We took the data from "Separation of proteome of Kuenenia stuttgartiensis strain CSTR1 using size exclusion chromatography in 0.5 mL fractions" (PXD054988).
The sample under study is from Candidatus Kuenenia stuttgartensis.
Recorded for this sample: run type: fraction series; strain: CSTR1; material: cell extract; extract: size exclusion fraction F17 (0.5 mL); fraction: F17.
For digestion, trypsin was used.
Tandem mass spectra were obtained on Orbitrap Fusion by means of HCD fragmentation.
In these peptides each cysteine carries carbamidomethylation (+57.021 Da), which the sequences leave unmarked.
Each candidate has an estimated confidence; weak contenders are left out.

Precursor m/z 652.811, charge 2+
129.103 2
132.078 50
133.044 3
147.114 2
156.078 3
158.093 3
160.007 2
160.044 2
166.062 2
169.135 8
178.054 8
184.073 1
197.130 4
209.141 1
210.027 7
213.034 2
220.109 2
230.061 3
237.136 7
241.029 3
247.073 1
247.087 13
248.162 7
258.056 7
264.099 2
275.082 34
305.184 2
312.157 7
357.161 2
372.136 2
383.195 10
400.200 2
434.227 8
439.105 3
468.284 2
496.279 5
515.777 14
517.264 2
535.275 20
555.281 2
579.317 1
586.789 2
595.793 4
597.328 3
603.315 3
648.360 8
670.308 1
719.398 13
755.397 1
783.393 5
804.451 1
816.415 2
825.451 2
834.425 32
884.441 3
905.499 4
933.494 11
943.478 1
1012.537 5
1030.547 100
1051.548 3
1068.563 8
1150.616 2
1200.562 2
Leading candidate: NCPVDAITGETK
ID confidence: 99%
Molecular formula: C53H89N15O21S; Theoretical neutral mass: 1303.6078 Da; Cleavages seen: 10 of 11; Neutral mass: 1303.607 Da; Residues whose order the peaks leave open: G9-E10
Peak annotations:
129.10: y1-H2O
133.04: immonium C(cam)
147.11: y1
169.14: PV-CO internal
197.13: PV internal
247.09: a2
248.16: y2
258.06: b2-NH3
275.08: b2
312.16: PVD internal
357.16: CPV internal
372.14: b3
383.20: PVDA internal
434.23: y4
496.28: PVDAI internal
515.78: y10++
517.26: y5-H2O
535.28: y5
586.79: y11-H2O++
595.79: y11++
597.33: PVDAIT internal
648.36: y6
719.40: y7
816.42: y8-H2O
834.43: y8
933.49: y9
1012.54: y10-H2O
1030.55: y10